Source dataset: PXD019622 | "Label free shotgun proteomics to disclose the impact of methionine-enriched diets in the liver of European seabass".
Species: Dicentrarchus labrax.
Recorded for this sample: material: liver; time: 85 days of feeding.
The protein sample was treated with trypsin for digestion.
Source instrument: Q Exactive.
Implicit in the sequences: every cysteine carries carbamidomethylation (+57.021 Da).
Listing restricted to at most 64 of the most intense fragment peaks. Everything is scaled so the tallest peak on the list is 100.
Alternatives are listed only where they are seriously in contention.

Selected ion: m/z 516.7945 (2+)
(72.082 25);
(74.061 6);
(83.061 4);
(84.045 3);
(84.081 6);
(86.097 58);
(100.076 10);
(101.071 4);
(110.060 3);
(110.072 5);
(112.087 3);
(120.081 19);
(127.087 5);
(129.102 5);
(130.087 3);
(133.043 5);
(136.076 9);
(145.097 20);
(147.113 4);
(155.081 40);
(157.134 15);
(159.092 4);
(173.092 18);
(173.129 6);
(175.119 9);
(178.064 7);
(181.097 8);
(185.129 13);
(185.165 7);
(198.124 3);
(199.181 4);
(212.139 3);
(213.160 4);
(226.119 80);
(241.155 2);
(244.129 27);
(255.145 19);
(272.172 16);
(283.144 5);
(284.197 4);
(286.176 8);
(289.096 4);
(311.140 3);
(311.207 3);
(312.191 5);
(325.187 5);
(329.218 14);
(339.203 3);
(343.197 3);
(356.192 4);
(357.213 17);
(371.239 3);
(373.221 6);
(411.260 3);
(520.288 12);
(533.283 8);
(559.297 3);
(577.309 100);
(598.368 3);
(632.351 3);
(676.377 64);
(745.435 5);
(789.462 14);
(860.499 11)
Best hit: ATALVGFTPR (firm, 99%)
Mods: none | Elemental formula: C47H77N13O13 | Error: -1.9 ppm | Matched intensity: 81% | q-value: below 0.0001 | Observed mass: 1031.574 Da | Order taken from the database: A1-T2
Assigned peaks:
175.119	y1
272.172	y2
373.221	y3
520.288	y4
577.309	y5
676.377	y6
789.462	y7
860.499	y8
173.092	b2
244.129	b3
357.213	b4
255.145	y2-NH3
356.192	y3-NH3
559.297	y5-H2O
155.081	b2-H2O
226.119	b3-H2O
339.203	b4-H2O
145.097	a2
329.218	a4
157.134	int AL-CO
185.129	int AL
185.165	int LV-CO
213.160	int LV
284.197	int ALV
286.176	int TAL
72.082	imm(V)
74.061	imm(T)
86.097	imm(L/I)
112.087	imm(R-NH3)
120.081	imm(F)